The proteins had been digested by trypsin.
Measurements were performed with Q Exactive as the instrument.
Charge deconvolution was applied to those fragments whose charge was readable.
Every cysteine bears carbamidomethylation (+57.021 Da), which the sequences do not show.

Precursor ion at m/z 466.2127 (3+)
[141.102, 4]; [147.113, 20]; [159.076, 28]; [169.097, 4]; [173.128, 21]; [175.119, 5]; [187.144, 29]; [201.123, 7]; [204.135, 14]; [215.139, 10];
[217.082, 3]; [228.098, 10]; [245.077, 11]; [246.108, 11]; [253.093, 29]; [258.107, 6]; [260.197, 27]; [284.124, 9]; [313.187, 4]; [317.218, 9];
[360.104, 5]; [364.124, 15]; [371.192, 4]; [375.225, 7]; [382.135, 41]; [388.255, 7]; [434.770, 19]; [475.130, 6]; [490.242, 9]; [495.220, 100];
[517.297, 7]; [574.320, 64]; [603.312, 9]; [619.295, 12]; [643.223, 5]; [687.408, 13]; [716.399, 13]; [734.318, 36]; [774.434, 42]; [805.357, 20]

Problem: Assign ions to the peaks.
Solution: 147.113 is y1 +K | 260.197 is y2 +L | 375.225 is y3 +D | 619.295 is y5 +ED | 734.318 is y6 +D | 805.357 is y7 +A | 253.093 is b2 +HD | 382.135 is b3 +E | 495.220 is b4 +L | 364.124 is b3-H2O | 141.102 is int. PA-CO | 169.097 is int. PA | 217.082 is int. DE-CO | 245.077 is int. DE | 284.124 is int. PAD | 360.104 is int. DED | 475.130 is int. DEDD | 643.223 is int. PADEDD

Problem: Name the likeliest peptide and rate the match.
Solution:
* HDELPADEDDLK, 0.99

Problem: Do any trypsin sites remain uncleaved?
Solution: No site was missed.

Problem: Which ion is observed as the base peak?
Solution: The ion b4 accounts for m/z 495.220: the first 4 residues (HDEL), charge 1+.

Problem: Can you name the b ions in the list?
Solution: b2, b3 and b4.